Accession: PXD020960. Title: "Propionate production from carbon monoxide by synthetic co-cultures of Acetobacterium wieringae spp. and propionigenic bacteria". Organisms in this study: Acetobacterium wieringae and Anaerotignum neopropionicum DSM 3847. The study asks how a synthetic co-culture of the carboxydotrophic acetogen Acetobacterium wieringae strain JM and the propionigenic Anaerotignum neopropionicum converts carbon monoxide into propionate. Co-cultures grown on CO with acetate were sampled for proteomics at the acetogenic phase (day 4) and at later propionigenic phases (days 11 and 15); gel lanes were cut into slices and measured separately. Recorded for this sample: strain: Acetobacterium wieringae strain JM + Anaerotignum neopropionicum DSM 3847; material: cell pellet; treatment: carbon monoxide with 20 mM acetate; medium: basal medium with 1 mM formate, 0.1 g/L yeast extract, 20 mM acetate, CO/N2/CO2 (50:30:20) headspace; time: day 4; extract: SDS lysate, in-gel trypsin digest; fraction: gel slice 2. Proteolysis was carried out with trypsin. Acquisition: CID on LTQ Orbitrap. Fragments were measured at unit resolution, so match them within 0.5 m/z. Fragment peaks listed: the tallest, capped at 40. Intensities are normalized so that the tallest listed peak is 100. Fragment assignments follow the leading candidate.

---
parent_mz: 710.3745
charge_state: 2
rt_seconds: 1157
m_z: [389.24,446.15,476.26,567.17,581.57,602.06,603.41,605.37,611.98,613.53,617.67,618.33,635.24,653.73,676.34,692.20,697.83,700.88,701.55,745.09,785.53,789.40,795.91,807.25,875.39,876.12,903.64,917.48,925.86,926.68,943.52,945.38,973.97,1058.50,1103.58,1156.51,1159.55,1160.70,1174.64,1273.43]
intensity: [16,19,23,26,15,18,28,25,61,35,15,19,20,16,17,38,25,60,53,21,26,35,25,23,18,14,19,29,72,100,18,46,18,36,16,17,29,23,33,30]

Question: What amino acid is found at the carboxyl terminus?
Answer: Lysine, K.

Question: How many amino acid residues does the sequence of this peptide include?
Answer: 14 residues long.

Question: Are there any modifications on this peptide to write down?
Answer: The answer is yes: oxidation on M3 and carbamidomethylation on C5.

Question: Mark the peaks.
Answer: 613.53 [y7], 785.53 [y9], 945.38 [y10], 1058.50 [y11], 603.41 [y12++], 653.73 [y13++], 635.24 [b5], 807.25 [b7], 1174.64 [b12], 1273.43 [b13], 789.40 [b7-H2O], 1156.51 [b12-H2O], 700.88 [parent-H2O++]

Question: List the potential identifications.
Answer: ITM(+15.99)LC(+57.02)ATGGPGVVK
Certainty: 99%

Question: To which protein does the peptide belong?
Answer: Aldehyde dehydrogenase EutE (sucD, A0A1F2PGT7, Acetobacterium wieringae), residues 217 to 230.